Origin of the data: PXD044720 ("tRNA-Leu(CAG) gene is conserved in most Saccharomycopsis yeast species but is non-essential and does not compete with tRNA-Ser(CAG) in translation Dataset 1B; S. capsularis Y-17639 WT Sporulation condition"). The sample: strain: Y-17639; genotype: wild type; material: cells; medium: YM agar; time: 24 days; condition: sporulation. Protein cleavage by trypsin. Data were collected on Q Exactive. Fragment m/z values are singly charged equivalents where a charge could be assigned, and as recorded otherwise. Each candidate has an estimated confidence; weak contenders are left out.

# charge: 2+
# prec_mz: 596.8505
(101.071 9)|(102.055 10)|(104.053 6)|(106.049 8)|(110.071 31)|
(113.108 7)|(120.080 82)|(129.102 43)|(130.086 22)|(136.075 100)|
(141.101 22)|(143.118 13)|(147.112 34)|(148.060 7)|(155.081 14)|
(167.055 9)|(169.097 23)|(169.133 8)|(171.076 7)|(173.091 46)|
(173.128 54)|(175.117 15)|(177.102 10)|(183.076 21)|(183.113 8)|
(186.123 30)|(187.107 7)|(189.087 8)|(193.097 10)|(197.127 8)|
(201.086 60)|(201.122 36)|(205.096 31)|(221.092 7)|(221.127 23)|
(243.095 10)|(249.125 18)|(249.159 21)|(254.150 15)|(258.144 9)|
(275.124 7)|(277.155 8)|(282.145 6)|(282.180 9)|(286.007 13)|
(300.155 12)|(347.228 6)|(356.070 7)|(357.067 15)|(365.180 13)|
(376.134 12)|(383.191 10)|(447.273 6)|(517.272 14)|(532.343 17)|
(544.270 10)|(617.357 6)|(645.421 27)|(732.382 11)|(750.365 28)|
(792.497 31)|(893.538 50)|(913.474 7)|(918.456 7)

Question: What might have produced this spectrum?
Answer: EAVTFLK[Carbamidomethyl]TVK
Confidence: 0.90

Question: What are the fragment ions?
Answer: 147.112 = y1, 347.228 = y3, 532.343 = y4, 645.421 = y5, 792.497 = y6, 893.538 = y7, 447.273 = y7²⁺, 201.086 = b2, 300.155 = b3, 129.102 = y1-H2O, 130.086 = y1-NH3, 183.076 = b2-H2O, 282.145 = b3-H2O, 383.191 = b4-H2O, 102.055 = a1, 173.091 = a2, 120.080 = imm F